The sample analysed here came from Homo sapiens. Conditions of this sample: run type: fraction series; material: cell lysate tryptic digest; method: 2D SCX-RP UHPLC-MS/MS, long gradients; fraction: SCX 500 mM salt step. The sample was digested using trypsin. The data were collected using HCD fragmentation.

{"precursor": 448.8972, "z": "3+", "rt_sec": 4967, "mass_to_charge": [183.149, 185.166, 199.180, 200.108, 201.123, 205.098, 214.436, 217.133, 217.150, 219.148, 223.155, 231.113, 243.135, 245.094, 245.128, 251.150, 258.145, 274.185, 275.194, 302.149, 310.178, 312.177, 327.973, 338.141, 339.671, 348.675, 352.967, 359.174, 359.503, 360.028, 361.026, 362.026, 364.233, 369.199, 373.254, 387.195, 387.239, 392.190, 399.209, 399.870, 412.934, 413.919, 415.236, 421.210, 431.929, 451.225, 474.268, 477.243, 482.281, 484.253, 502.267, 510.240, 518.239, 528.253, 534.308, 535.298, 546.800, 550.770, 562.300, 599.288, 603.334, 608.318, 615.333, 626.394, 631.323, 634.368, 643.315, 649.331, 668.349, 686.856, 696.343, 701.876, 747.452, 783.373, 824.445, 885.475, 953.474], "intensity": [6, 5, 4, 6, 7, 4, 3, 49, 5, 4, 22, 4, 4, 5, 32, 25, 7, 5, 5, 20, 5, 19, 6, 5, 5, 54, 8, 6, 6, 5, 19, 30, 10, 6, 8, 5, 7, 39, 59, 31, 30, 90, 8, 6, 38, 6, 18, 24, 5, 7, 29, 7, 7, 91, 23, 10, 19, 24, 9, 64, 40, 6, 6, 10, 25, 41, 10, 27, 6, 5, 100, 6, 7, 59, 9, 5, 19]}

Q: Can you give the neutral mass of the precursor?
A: Multiplying (m/z − 1.00728) by 3 gives a neutral mass of 1343.670 Da.

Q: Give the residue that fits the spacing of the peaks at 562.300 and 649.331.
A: The gap amounts to 87.031; the matching residue is serine (S) at residue mass 87.032.

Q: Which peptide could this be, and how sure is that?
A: FPFGISPAQ(deam)SHR
ID confidence: firm, 99%
Alternatives: n/a

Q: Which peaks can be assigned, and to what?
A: 312.177 y2; 399.209 y3; 200.108 y3^2; 528.253 y4; 599.288 y5; 696.343 y6; 348.675 y6^2; 783.373 y7; 953.474 y9; 477.243 y9^2; 399.870 y11^3; 245.128 b2; 562.300 b5; 649.331 b6; 510.240 y4-H2O; 339.671 y6-H2O^2; 631.323 b6-H2O; 217.133 a2; 534.308 a5; 201.123 int. IS; 205.098 int. FG; 258.145 int. GIS; 302.149 int. PFG; 415.236 int. PFGI; 502.267 int. PFGIS